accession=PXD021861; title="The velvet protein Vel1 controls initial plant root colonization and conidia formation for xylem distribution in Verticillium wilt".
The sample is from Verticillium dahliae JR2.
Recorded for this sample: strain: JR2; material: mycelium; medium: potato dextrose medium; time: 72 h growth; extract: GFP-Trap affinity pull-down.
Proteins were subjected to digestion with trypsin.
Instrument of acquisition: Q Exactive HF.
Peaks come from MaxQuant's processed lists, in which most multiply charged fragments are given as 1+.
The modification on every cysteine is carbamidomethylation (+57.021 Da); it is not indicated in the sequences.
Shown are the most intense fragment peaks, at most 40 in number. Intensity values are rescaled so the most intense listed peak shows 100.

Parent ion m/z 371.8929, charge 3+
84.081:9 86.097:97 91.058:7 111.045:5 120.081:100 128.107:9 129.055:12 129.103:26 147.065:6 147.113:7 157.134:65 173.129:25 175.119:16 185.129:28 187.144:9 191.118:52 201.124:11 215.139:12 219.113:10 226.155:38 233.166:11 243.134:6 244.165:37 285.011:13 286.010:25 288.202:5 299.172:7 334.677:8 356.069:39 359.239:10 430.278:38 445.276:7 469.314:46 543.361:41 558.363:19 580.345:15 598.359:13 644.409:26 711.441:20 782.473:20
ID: AFLAIEPKPK, 99%
Modifications: none
Calculated monoisotopic mass: 1112.6594 Da
Precursor mass error: -2.3 ppm
Matched intensity: 63%
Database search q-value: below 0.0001
Protein match: Lupus La protein (BJF96_g3550, A0A2J8FMR1)
Position in protein: 247-256
Neutral mass: 1112.657 Da
Residues whose order the peaks leave open: A1-F2, P7-K8
What each peak is:
147.11 y1
244.17 y2
469.31 y4
598.36 y5
711.44 y6
782.47 y7
219.11 b2
129.10 y1-H2O
226.16 y2-H2O
580.35 y5-H2O
191.12 a2
157.13 int LA-CO
185.13 int LA
215.14 int IE-CO
243.13 int IE
84.08 K-NH3 immonium
86.10 L/I immonium
120.08 F immonium